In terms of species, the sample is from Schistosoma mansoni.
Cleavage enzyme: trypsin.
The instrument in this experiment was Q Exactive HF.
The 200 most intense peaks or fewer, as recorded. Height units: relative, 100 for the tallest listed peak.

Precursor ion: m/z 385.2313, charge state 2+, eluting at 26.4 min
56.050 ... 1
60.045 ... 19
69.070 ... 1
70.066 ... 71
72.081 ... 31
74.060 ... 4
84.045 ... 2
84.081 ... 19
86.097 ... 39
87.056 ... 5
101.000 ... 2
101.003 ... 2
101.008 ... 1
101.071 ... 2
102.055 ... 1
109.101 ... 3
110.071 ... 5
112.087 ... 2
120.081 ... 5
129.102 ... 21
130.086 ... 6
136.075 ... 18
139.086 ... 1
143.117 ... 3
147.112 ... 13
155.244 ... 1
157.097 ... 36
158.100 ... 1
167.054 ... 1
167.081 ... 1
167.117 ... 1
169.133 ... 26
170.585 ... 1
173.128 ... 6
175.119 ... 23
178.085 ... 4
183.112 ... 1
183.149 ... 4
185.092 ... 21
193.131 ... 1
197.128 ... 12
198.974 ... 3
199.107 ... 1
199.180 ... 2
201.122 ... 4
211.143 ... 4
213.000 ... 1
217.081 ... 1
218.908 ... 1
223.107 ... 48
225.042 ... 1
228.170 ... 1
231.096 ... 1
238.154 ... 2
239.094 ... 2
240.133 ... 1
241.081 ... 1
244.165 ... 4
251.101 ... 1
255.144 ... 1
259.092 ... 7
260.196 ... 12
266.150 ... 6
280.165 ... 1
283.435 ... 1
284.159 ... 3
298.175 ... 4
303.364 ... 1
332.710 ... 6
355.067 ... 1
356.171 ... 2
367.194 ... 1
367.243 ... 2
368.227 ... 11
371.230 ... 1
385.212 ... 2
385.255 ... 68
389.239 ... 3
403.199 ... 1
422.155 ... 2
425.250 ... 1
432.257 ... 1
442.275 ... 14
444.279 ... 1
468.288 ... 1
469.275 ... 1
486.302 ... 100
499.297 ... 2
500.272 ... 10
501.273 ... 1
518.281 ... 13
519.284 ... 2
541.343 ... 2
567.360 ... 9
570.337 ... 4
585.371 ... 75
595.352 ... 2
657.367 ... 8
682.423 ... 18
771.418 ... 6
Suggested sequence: SPVTPIR (high, 95%)
Elemental formula: C34H60N10O10 | Calculated monoisotopic mass: 768.4494 Da | Mass error: -1.7 ppm | Explained intensity: 60% | Bond coverage: 4 of 6 | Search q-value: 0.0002 | Precursor neutral mass: 768.448 Da | Order not fixed by the main ion series: T4-I6
Peak identities: 175.119 [y1] | 486.302 [y4] | 585.371 [y5] | 682.423 [y6] | 185.092 [b2] | 284.159 [b3] | 367.243 [y3-H2O] | 368.227 [y3-NH3] | 468.288 [y4-H2O] | 469.275 [y4-NH3] | 567.360 [y5-H2O] | 332.710 [y6-H2O 2+] | 167.081 [b2-H2O] | 266.150 [b3-H2O] | 367.194 [b4-H2O] | 60.045 [a1] | 157.097 [a2] | 169.133 [PV-CO internal] | 173.128 [VT-CO internal] | 183.112 [VT-H2O internal] | 183.149 [PI-CO internal] | 197.128 [PV internal] | 199.107 [TP internal] | 201.122 [VT internal] | 211.143 [PI internal] | 280.165 [PVT-H2O internal] | 298.175 [PVT internal] | 70.066 [immonium P] | 72.081 [immonium V] | 74.060 [immonium T] | 86.097 [immonium L/I] | 112.087 [immonium R-NH3] | 158.100 [a2 iso1]